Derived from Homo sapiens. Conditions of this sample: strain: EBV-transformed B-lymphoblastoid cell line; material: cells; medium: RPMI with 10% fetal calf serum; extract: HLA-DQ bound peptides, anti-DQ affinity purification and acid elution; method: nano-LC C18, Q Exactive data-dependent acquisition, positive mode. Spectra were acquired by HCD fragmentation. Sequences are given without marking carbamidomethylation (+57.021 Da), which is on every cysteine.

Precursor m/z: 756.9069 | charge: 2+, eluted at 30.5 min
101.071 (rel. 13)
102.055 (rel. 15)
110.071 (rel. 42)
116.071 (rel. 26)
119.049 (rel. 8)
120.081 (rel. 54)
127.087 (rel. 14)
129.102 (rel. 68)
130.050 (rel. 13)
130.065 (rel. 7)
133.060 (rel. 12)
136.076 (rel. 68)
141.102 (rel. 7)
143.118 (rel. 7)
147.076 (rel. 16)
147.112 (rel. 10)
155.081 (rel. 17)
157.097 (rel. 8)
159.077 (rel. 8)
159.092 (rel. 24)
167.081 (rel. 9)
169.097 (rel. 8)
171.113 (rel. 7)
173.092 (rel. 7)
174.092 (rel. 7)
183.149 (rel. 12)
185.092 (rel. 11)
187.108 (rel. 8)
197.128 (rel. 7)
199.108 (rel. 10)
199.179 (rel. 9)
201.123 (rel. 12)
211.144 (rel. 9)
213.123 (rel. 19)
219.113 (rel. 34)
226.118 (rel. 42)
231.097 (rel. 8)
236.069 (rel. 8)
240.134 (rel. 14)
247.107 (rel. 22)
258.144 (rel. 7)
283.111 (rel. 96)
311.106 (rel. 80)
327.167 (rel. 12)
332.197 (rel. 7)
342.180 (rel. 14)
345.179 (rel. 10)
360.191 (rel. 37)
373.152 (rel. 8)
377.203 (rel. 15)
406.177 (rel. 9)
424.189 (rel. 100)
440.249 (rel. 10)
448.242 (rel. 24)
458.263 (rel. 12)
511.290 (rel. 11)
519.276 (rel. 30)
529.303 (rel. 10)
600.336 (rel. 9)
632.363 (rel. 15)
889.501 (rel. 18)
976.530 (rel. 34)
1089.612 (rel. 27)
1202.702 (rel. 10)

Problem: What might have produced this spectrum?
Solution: M(ox)YIISGSLLAATEK (prob. 0.99)

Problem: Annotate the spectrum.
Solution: 424.189 b3, 283.111 a2, 311.106 b2, 136.076 imm Y, 129.102 y1-H2O, 360.191 b3-CH4SO, 976.530 y10, 519.276 y5, 1089.612 y11, 448.242 y4, 247.107 b2-CH4SO, 889.501 y9, 155.081 internal AT-H2O, 632.363 y6, 377.203 y3, 102.055 imm E, 201.123 internal IS, 147.112 y1, 1202.702 y12, 345.179 internal ISGS, 406.177 b3-H2O, 231.097 internal TE, 173.092 internal AT, 258.144 y2-H2O

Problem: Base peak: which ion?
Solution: What appears at m/z 424.189 is b3, namely the first 3 residues (MYI), charge 1+.

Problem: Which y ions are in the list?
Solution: y1, y3, y4, y5, y6, y9, y10, y11 and y12.

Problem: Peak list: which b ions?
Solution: b2 and b3.